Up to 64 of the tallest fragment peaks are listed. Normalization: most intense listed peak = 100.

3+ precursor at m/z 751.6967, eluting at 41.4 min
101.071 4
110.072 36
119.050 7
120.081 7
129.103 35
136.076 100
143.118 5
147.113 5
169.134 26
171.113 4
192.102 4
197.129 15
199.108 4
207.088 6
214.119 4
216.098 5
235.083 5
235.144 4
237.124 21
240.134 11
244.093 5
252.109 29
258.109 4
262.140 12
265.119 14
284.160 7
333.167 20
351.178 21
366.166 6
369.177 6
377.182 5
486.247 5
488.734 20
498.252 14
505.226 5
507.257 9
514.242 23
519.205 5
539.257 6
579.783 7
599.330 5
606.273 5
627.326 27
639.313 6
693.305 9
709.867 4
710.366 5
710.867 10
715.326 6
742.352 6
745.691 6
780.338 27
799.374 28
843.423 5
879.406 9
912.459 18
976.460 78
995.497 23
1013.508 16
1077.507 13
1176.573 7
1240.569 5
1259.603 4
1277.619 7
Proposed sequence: HNVYIN[Deamidated]GITYTPVSSTNEKD, probability 0.99
Modifications: deamidation on N6; Elemental formula: C98H149N25O36; Error: +3.8 ppm; Matched intensity: 85%; Bonds covered: 16 of 19; Protein: Alpha-2-macroglobulin (A2M, P01023); Protein positions: 646-665; Protein's organism: Homo sapiens; Precursor neutral mass: 2252.068 Da; Order not shown by the fragments: H1-N2, N17-E18, K19-D20
Explained peaks: 262.14 y2 +KD; 505.23 y4 +NE; 606.27 y5 +T; 693.31 y6 +S; 780.34 y7 +S; 879.41 y8 +V; 976.46 y9 +P; 488.73 y9^2; 1077.51 y10 +T; 539.26 y10^2; 1240.57 y11 +Y; 252.11 b2 +HN; 351.18 b3 +V; 514.24 b4 +Y; 627.33 b5 +I; 742.35 b6 +N[Deamidated]; 799.37 b7 +G; 912.46 b8 +I; 1013.51 b9 +T; 507.26 b9^2; 1176.57 b10 +Y; 1277.62 b11 +T; 639.31 b11^2; 235.08 b2-NH3; 333.17 b3-H2O; 995.50 b9-H2O; 498.25 b9-H2O^2; 579.78 b10-H2O^2; 1259.60 b11-H2O; 486.25 a4; 599.33 a5; 745.69 precursor-H2O^3; 143.12 internal GI-CO; 169.13 internal PV-CO; 171.11 internal GI; 197.13 internal PV; 199.11 internal TP; 214.12 internal NV; 216.10 internal TN; 237.12 internal TY-CO; 244.09 internal NE; 265.12 internal TY; 284.16 internal PVS; 366.17 internal TYT; 377.18 internal NVY; 110.07 immonium H; 136.08 immonium Y

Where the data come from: The origin of the sample is Homo sapiens. The sample: material: plasma; extract: strong anion exchange eluate, 0.8 M NaCl, chondroitinase ABC; method: Q Exactive, HCD. Note that fragmentation was by HCD.